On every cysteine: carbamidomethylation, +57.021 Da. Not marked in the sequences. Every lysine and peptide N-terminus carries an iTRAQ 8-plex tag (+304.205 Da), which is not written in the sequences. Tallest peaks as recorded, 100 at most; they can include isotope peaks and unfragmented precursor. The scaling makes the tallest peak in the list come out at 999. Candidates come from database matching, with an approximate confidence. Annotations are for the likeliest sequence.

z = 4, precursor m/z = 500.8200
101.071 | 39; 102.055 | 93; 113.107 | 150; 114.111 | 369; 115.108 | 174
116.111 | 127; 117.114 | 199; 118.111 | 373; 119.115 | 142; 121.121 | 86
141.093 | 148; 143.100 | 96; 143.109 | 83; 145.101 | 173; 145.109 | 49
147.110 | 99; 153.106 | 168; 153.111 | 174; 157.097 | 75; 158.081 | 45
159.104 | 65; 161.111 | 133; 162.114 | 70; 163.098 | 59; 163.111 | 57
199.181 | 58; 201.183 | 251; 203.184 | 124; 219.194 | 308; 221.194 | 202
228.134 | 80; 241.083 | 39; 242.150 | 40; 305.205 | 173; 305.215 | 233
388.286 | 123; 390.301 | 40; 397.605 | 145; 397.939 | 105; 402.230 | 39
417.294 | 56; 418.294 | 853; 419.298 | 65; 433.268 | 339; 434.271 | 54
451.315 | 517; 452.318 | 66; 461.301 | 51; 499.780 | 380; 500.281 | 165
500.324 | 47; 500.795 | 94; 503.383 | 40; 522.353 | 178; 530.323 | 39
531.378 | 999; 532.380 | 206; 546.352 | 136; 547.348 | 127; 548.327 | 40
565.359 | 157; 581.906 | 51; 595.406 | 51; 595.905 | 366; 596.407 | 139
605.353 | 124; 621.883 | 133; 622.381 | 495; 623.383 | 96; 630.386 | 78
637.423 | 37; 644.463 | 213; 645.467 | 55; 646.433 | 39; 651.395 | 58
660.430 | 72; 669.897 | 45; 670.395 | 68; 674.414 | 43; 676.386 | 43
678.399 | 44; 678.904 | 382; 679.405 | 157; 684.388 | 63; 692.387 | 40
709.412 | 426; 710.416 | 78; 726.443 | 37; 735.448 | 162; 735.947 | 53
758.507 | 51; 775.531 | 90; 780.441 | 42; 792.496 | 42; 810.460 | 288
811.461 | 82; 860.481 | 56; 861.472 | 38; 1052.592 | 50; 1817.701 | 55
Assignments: 451.32 (y1 +K), 565.36 (y2 +N), 622.38 (y3 +G), 709.41 (y4 +S), 810.46 (y5 +T), 621.88 (y6++ +K), 678.90 (y7++ +N), 735.45 (y8++ +I), 418.29 (b1 +I), 531.38 (b2 +I), 644.46 (b3 +I), 758.51 (b4 +N), 595.91 (b5++ +K), 646.43 (b6++ +T), 547.35 (y2-H2O), 548.33 (y2-NH3), 605.35 (y3-NH3), 692.39 (y4-NH3), 669.90 (y7-H2O++), 670.40 (y7-NH3++), 726.44 (y8-H2O++), 637.42 (b6-H2O++), 390.30 (a1), 503.38 (a2), 228.13 (int(IN)), 660.43 (int(INK)), 678.40 (int(KTSG)), 305.22 (cleaved tag), 113.11 (reporter), 114.11 (reporter), 115.11 (reporter), 116.11 (reporter), 117.11 (reporter), 118.11 (reporter), 119.12 (reporter), 121.12 (reporter), 419.30 (b1 isotope), 452.32 (y1 isotope), 532.38 (b2 isotope), 596.41 (b5++ isotope), 623.38 (y3 isotope), 645.47 (b3 isotope), 679.41 (y7++ isotope), 710.42 (y4 isotope), 735.95 (y8++ isotope), 811.46 (y5 isotope)
Possible identities: {"IIINKTSGNK": 0.99}
Modified residues: only the fixed ones | Molecular formula: C68[13C]21H158N23[15N]3O24 | Calculated mass: 1999.2558 Da | Precursor mass error: -2.4 ppm | Share of listed intensity explained: 61% | Cleavages seen: 9 of 9 | Residues whose order the peaks leave open: none

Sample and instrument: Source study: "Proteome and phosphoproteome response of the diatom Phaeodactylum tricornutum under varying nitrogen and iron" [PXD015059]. The sample originates from Phaeodactylum tricornutum. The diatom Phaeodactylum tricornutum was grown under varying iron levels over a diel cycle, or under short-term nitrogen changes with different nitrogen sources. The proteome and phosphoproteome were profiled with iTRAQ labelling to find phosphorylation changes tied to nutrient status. Sample conditions: material: cells; fraction: fraction 1. Instrument = LTQ Orbitrap Velos.